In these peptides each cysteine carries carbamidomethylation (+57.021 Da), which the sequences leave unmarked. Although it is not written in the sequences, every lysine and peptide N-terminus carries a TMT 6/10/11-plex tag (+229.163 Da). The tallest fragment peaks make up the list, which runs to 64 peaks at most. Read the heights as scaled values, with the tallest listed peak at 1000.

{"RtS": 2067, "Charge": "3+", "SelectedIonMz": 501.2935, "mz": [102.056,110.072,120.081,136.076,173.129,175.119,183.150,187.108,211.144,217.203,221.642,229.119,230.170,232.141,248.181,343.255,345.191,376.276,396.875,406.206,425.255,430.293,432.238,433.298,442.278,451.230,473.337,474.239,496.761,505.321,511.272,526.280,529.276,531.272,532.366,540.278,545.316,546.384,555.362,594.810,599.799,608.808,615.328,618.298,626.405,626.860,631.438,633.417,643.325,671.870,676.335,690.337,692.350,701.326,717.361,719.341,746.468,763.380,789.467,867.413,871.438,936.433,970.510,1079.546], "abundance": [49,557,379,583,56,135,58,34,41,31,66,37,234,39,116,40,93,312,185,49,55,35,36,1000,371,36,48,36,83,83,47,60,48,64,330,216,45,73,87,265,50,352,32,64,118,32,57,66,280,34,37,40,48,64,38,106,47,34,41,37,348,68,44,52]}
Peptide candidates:
1. DPSNLDVVGK | 99%
Modifications: only the fixed ones
Elemental formula: C60[13C]8H114N14[15N]2O21
Mass error: +2.2 ppm
Matched intensity: 35%
Source protein: Family with sequence similarity 120 member C (Fam120c, A0A8I6A052)
Species: Rattus norvegicus
Neutral mass: 1500.859 Da
Peak assignments:
376.276 → y1
433.298 → y2
532.366 → y3
631.438 → y4
746.468 → y5
345.191 → b1
529.276 → b3
643.325 → b4
871.438 → b6
970.510 → b7
511.272 → b3-H2O
615.328 → a4
230.170 → cleaved tag
Looks chimeric with: EDSGTFSLGK [z=3] - b2 474.239, y3 546.384, b4 618.298, y4 633.417, b5 719.341

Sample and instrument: Taxonomy: Rattus norvegicus. The sample: material: adenohypophysis; multiplexed conditions: negative control and GnRH (gonadorelin) treated. Cleaved with trypsin. Fragmentation by HCD; spectra measured on Q Exactive HF.